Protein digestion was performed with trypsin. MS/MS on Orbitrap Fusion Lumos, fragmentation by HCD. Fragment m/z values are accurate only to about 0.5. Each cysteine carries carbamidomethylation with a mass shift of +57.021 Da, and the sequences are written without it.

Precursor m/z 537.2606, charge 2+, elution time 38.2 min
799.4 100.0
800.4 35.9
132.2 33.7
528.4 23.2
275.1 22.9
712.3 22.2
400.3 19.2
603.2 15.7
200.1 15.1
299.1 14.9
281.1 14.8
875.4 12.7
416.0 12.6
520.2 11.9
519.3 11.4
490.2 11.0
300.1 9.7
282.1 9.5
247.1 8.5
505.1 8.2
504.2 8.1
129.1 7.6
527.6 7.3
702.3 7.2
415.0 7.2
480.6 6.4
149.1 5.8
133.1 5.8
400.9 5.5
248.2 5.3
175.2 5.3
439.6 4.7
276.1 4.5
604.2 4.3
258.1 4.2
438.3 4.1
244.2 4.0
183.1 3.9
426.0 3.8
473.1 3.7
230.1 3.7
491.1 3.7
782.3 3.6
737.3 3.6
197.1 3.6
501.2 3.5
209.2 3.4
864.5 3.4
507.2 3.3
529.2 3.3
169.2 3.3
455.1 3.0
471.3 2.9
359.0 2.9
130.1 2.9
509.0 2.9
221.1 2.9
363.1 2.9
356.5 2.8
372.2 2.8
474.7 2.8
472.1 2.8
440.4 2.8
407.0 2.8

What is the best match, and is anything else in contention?
NCPVINNSR
Confidence in the match: 0.99
Also possible: none in contention

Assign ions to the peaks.
175.2 [y1]; 490.2 [y4]; 603.2 [y5]; 702.3 [y6]; 799.4 [y7]; 400.3 [y7^2]; 275.1 [b2]; 372.2 [b3]; 258.1 [b2-NH3]; 247.1 [a2]; 528.4 [p-H2O^2]; 491.1 [y4+i]; 604.2 [y5+i]; 800.4 [y7+i]

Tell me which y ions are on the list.
y1, y4, y5, y6 and y7.

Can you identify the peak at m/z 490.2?
Ion y4 is the peak at m/z 490.2: the last 4 residues (NNSR), charge 1+.

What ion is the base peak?
The ion at m/z 799.4 is y7, corresponding to the last 7 residues (PVINNSR), charge 1+.